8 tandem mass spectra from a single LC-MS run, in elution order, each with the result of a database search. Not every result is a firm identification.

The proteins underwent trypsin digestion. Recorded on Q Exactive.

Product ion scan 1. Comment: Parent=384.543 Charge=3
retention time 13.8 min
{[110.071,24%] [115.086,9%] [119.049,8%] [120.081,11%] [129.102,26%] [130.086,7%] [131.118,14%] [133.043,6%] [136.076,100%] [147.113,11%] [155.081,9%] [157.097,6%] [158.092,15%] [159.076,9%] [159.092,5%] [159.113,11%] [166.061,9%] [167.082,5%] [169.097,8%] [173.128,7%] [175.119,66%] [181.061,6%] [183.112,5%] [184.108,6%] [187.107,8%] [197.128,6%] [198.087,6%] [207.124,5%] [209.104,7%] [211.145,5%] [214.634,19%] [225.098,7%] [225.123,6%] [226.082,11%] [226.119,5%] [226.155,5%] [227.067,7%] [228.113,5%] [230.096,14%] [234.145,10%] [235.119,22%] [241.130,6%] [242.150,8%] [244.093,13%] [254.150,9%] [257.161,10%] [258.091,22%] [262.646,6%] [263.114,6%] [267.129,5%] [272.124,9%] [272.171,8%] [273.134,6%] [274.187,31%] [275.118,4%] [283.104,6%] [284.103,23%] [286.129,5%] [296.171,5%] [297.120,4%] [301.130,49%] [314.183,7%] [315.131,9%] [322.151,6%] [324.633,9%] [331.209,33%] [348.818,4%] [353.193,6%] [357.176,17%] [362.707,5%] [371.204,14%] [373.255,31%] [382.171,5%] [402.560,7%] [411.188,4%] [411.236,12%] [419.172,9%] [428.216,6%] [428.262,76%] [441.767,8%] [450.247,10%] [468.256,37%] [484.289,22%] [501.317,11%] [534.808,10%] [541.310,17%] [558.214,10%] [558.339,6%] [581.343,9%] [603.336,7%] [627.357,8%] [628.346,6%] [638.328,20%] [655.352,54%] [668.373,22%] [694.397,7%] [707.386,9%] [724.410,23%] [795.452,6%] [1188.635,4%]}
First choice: LQDAPS(-h2o)GQVVR, 0.90
PTMs: dehydration on S6
Formula: C49H82N16O16
Bond coverage: 9 of 10
Ions assigned:
y1-NH3	158.092
y1	175.119
b2-NH3	225.123
b2	242.150
y2-NH3	257.161
y2	274.187
y6^2	314.183
int. QDA	315.131
b3	357.176
y7^2	362.707
y3	373.255
b4-NH3	411.188
b4	428.216
y4-NH3	484.289
y4	501.317
y5-NH3	541.310
y5	558.339
y6	627.357
y7-NH3	707.386
y7	724.410
y8	795.452

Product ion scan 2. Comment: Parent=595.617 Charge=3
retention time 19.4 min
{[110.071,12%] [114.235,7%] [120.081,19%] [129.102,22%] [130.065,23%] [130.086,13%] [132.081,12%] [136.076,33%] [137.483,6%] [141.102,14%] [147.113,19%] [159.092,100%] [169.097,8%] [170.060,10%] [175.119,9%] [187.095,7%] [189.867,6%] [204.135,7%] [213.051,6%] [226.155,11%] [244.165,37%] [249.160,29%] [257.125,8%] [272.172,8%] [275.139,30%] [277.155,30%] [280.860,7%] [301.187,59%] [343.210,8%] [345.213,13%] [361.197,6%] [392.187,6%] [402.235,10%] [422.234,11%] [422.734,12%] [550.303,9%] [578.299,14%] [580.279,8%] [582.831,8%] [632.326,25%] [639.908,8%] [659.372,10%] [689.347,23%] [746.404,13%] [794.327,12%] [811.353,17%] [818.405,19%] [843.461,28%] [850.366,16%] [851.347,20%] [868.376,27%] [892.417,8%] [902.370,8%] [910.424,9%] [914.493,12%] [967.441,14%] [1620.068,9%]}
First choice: (cam)-QIHC(cam)SAGGVWSAETPK, 0.20 or QIH(cam)C(cam)SAGGVWSAETPK, 0.10 or other, 0.70
Too few site-determining ions to place the modification firmly.
Ions assigned for the leading candidate:
immonium H	110.071
y1-H2O	129.102
y1-NH3	130.086
y1	147.113
immonium W	159.092
y2-H2O	226.155
y2	244.165
y3	345.213
y6	632.326
b7-NH3	794.327
b7	811.353
y7	818.405
b8-H2O	850.366
b8-NH3	851.347
b8	868.376
b9	967.441

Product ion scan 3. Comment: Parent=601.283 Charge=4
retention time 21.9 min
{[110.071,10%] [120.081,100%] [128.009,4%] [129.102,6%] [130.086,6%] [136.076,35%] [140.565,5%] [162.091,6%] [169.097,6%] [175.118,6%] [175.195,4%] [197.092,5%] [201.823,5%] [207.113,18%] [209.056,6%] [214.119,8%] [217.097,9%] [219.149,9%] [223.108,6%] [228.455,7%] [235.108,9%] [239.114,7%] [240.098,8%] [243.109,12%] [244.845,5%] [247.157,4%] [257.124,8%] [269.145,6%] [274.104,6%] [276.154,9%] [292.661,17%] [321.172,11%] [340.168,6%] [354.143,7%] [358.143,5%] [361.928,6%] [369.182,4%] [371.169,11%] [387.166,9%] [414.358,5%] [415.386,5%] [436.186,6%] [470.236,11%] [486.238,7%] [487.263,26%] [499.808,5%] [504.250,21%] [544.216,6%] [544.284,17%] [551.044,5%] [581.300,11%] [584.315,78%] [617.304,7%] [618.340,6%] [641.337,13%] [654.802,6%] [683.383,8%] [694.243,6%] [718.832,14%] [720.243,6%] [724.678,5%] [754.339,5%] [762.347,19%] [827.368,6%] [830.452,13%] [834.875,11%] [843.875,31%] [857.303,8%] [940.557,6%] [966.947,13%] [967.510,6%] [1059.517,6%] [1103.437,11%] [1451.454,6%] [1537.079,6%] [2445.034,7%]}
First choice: VNQQFVYSC(cam)DH(cam)HFVPPSQR, 0.80 or VNQQFVYSC(cam)DHH(cam)FVPPSQR, 0.05 or other, 0.15
Too few site-determining ions to place the modification firmly.
Ions assigned for the leading candidate:
immonium H	110.071
immonium F	120.081
immonium Y	136.076
y1	175.118
b2-NH3	197.092
b2	214.119
int. NQ	243.109
int. QQ	257.124
y5^2	292.661
int. NQQ	371.169
b4	470.236
y4	487.263
y9^2	581.300
y5	584.315
b5	617.304
y6	683.383
y11^2	718.832
y12^2	762.347
y7	830.452
y13-H2O^2	834.875
y13^2	843.875
y15^2	966.947
y8	967.510

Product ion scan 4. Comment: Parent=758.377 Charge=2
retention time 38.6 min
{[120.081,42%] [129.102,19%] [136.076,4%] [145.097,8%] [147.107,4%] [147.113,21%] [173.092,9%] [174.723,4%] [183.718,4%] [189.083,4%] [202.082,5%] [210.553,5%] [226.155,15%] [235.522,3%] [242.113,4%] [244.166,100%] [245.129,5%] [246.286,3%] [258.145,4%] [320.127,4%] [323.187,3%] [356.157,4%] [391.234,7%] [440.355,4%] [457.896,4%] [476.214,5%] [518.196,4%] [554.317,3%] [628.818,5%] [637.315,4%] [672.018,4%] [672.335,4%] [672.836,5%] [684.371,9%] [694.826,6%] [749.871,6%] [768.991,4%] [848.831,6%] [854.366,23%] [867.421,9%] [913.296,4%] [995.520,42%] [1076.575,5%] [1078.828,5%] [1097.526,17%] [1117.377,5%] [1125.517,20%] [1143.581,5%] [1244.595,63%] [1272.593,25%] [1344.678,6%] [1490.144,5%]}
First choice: ATSNFPVDLSAFPK with a sodium ion in place of a proton (+21.982 Da) (unlocalised), 0.90
Ions assigned:
immonium F	120.081
y1-H2O	129.102
a2	145.097
y1	147.113
b2	173.092
int. SN	202.082
y2-H2O	226.155
b3-H2O	242.113
y2	244.166
int. FP	245.129
b4-H2O	356.157
y3	391.234
y11^2	628.818
y12^2	672.335
y12^2 M+1	672.836
precursor-NH3^2	749.871
b8	854.366
y9	995.520
a11	1097.526
b11	1125.517
a12	1244.595
b12	1272.593

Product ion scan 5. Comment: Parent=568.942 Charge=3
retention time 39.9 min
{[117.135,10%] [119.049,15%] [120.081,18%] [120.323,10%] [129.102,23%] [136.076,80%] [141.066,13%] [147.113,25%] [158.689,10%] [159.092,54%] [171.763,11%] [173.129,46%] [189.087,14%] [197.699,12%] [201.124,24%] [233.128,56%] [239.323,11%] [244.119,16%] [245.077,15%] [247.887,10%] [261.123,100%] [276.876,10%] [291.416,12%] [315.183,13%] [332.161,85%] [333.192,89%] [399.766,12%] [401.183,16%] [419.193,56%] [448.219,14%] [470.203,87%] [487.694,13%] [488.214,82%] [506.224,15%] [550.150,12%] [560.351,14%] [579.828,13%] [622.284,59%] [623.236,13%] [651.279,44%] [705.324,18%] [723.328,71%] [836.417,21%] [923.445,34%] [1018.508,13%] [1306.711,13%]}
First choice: (+26)-YAASSYLSLTSSDWK, 0.90
PTMs: an acetaldehyde adduct on the N-terminus
Bond coverage: 11 of 14
Ions assigned:
y1-H2O	129.102
immonium Y	136.076
y1	147.113
immonium W	159.092
int. LS-CO	173.129
int. TS	189.087
int. LS	201.124
a2	233.128
b2	261.123
y2-H2O	315.183
b3	332.161
y2	333.192
b4-H2O	401.183
b4	419.193
y3	448.219
b5-H2O	488.214
b5	506.224
y5	622.284
b6-H2O	651.279
y6-H2O	705.324
y6	723.328
y7	836.417
y8	923.445

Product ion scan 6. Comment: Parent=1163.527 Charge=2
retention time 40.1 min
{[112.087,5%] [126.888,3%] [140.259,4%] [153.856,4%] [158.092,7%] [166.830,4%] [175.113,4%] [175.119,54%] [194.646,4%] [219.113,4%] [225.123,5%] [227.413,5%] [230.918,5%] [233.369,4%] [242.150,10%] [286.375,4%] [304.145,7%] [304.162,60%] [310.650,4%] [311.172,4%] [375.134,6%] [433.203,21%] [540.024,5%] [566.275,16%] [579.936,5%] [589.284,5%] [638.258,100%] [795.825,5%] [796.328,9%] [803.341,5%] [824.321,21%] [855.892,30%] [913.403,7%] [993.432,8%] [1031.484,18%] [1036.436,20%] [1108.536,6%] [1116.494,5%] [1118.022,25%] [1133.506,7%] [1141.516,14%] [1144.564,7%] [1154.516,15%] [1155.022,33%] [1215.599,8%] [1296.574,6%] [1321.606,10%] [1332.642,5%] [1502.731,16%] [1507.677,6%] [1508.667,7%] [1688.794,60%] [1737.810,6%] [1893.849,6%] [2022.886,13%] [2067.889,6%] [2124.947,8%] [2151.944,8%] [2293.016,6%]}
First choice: IQC(cam)VDGEWTALPVC(cam)IEEER and a sodium ion in place of a proton (+21.982 Da), position not fixed by the fragments, 0.90
Ions assigned:
immonium R-NH3	112.087
y1-NH3	158.092
y1	175.119
b2-NH3	225.123
b2	242.150
y2	304.162
y3	433.203
b5	638.258
a7	796.328
b7	824.321
y15^2	913.403
y8	1031.484
y9	1144.564
precursor-H2O^2	1154.516
precursor-NH3^2	1155.022
y10	1215.599
y12	1502.731
y14	1688.794
b16	1893.849
b17	2022.886
y17-NH3	2067.889
b18	2151.944

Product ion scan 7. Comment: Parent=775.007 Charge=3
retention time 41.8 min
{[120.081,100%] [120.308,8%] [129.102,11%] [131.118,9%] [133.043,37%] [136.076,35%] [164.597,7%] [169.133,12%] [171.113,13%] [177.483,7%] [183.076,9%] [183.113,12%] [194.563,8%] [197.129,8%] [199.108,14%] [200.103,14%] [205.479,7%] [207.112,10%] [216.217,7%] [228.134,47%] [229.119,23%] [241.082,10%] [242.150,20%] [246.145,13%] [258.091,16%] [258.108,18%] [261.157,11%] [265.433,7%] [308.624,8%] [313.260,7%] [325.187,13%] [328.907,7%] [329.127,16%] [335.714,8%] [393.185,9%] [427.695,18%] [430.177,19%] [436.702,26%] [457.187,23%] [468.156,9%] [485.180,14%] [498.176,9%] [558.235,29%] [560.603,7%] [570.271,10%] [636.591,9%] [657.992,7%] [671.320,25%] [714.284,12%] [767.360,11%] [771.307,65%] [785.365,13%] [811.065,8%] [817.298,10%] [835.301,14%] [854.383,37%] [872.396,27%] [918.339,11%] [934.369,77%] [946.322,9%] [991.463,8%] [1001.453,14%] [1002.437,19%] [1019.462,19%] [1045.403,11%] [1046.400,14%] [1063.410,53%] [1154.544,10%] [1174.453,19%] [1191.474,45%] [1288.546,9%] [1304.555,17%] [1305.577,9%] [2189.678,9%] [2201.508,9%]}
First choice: unassigned

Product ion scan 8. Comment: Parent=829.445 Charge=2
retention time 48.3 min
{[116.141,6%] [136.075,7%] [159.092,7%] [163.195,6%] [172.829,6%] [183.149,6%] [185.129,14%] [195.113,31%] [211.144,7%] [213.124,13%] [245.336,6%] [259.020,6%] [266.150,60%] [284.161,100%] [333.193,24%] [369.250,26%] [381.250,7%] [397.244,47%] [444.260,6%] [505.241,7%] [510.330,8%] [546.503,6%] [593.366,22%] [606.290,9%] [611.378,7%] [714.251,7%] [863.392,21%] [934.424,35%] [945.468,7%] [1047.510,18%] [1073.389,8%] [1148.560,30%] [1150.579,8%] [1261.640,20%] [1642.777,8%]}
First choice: (+26)-VSALLTLAEQTGDWK, 0.90
PTMs: an acetaldehyde adduct on the N-terminus
Bond coverage: 10 of 14
Ions assigned:
immonium W	159.092
a2	185.129
b2-H2O	195.113
b2	213.124
b3-H2O	266.150
b3	284.161
y2	333.193
a4	369.250
b4	397.244
y4	505.241
b5	510.330
b6-H2O	593.366
y5	606.290
b6	611.378
y7	863.392
y8	934.424
y9	1047.510
y10	1148.560
y11	1261.640